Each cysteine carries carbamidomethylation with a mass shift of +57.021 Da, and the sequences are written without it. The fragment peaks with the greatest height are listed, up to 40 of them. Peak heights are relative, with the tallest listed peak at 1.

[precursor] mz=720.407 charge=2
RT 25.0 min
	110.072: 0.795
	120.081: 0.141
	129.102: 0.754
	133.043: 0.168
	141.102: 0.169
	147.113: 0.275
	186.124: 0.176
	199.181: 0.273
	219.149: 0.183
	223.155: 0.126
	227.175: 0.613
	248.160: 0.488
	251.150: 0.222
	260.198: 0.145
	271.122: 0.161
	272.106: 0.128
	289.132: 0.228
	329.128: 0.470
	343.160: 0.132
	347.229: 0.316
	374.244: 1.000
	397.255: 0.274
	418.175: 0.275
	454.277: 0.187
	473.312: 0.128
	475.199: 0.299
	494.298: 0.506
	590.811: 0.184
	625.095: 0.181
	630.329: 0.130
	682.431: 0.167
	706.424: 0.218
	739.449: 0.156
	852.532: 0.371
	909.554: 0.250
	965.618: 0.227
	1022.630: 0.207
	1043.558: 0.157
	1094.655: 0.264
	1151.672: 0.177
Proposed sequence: no peptide assigned
Observed mass: 1438.799 Da

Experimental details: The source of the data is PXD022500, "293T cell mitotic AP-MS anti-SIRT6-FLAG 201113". The specimen is from Homo sapiens. The sample: strain: HEK293T; material: cells; treatment: paclitaxel (mitotic arrest); time: mitosis; medium: DMEM with 10% fetal bovine serum; extract: anti-FLAG immunoprecipitation, in-gel digest. The peptides result from digestion with trypsin. Spectra were acquired by HCD fragmentation; the instrument was Q Exactive HF.